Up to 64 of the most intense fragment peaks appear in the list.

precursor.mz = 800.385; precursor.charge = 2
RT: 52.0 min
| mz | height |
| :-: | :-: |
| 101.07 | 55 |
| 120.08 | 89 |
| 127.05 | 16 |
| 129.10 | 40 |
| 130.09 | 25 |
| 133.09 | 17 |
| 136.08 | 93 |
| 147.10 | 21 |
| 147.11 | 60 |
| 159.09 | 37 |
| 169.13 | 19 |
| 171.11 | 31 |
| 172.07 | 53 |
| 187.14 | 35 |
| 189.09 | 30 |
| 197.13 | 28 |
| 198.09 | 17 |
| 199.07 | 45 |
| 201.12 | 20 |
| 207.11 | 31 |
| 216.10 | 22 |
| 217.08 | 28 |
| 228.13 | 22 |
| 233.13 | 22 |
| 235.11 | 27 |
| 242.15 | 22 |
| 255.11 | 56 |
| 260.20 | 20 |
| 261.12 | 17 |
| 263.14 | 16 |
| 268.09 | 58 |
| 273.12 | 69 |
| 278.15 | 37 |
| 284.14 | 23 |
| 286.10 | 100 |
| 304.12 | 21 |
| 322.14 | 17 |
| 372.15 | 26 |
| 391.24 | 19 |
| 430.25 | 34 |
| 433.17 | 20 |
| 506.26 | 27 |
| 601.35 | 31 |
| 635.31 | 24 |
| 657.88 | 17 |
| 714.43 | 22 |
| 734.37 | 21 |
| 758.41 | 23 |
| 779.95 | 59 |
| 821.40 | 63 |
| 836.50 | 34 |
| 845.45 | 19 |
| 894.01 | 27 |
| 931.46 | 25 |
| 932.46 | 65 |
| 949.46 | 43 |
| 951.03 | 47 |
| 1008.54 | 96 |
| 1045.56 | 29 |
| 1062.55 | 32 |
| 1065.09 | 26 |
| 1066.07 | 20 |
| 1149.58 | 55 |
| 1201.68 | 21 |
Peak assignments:
mz,ion
101.07,imm. Q
120.08,imm. F
129.10,y1-H2O
130.09,y1-NH3
147.11,y1
189.09,a2
199.07,b2-H2O
217.08,b2
261.12,y2-NH3
278.15,y2
286.10,b3-H2O
304.12,b3
322.14,int. SFS
391.24,y3
433.17,b4-H2O
506.26,y4
635.31,y5
734.37,y6
821.40,y7
931.46,y8-H2O
949.46,y8
1062.55,y9
1149.58,y10
Candidate sequences: {"DTSFSLQSVEDIMK": "99%"}
Modifications: none
Molecular formula: C68H110N16O26S

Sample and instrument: Sample source (organism): Arabidopsis thaliana. Experimental condition: material: anthers; time: flower stage 12-15; genotype: wild type; extract: anti-FLAG immunoprecipitation. The proteins had been digested by trypsin. MS/MS on LTQ, fragmentation by HCD.